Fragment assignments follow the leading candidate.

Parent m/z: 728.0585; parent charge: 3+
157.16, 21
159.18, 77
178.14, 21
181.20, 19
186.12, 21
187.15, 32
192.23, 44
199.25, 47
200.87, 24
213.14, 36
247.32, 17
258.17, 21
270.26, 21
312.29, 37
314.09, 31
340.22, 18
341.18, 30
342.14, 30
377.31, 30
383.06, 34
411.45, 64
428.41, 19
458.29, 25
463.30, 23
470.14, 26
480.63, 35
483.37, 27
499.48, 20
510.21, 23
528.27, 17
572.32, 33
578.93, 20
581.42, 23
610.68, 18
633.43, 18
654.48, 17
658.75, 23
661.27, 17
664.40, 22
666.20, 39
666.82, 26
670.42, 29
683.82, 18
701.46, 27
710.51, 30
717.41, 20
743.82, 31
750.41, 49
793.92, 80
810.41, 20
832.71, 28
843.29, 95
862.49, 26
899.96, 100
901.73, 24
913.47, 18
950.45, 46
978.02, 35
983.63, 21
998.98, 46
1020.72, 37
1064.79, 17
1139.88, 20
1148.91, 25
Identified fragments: 528.27 y4, 578.93 y10(2+), 843.29 y16(2+), 899.96 y17(2+) +L, 950.45 y18(2+) +T, 998.98 y19(2+) +P, 666.20 y19(3+), 187.15 b2 +SV, 258.17 y2-17, 159.18 a2, 510.21 y9(2+) or y4-18
Leading candidate: SVPTLVSGDVAHSLSGFRPQK
Match confidence: 90%
Calculated monoisotopic mass: 2181.1542 Da | Intensity explained: 26% | Bond coverage: 6 of 20 | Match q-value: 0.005 | Species: Deinococcus radiodurans | Neutral mass: 2181.154 Da

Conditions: Protease for the digest: trypsin. Note that fragmentation was by HCD. MS2 resolution: low (0.5 m/z tolerance).